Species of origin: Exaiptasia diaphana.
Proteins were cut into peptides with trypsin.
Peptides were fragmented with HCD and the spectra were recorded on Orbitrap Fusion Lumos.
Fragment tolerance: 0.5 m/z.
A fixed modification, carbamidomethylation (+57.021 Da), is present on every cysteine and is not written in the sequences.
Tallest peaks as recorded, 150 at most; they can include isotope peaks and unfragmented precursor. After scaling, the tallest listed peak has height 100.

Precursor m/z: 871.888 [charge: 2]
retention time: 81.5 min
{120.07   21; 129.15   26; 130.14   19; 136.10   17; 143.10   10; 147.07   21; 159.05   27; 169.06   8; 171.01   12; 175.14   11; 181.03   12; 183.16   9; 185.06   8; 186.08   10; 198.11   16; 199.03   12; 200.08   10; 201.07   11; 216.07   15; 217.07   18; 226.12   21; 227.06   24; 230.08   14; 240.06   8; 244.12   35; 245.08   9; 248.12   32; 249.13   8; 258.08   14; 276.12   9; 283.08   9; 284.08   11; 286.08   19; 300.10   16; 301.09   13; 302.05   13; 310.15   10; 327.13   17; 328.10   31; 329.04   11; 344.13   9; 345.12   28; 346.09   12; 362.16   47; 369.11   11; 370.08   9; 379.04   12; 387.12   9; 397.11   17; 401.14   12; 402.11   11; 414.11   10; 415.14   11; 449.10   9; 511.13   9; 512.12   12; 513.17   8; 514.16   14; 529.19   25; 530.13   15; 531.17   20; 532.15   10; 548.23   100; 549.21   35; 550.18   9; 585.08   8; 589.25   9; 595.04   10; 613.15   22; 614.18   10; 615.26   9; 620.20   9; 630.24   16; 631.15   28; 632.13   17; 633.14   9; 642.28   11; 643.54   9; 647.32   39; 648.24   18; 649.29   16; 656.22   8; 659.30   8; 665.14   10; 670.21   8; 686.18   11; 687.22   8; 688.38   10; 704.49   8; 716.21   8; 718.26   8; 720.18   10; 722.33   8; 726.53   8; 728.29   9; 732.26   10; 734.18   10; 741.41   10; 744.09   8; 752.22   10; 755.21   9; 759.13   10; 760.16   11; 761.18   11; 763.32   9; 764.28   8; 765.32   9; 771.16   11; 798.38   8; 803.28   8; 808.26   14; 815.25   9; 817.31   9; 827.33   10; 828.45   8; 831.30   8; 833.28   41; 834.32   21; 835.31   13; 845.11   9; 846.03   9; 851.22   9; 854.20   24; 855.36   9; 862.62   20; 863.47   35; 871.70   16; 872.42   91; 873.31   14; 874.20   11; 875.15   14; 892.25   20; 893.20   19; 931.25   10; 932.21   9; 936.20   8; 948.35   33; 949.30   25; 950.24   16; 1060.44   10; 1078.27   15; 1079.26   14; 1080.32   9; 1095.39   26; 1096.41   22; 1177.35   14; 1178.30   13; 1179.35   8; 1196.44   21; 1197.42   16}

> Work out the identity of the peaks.
147.07 -> y1; 248.12 -> y2; 362.16 -> y3; 548.23 -> y4; 647.32 -> y5; 833.28 -> y6; 948.35 -> y7; 1196.44 -> y9; 244.12 -> b2; 345.12 -> b3; 648.24 -> b6; 230.08 -> y2-H2O; 344.13 -> y3-H2O; 226.12 -> b2-H2O; 227.06 -> b2-NH3; 327.13 -> b3-H2O; 328.10 -> b3-NH3; 414.11 -> b4-H2O; 415.14 -> b4-NH3; 529.19 -> b5-H2O; 631.15 -> b6-NH3; 892.25 -> b8-H2O; 216.07 -> a2; 620.20 -> a6; 630.24 -> b6-H2O or y5-NH3; 120.07 -> imm. F; 159.05 -> imm. W; 549.21 -> y4+i; 834.32 -> y6+i; 949.30 -> y7+i; 1197.42 -> y9+i

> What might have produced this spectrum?
QDTSDTFDWVWNTK
Chance of being right: 0.99
Alternatives: none close

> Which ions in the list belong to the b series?
b2, b3 and b6.

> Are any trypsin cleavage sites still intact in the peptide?
None were missed.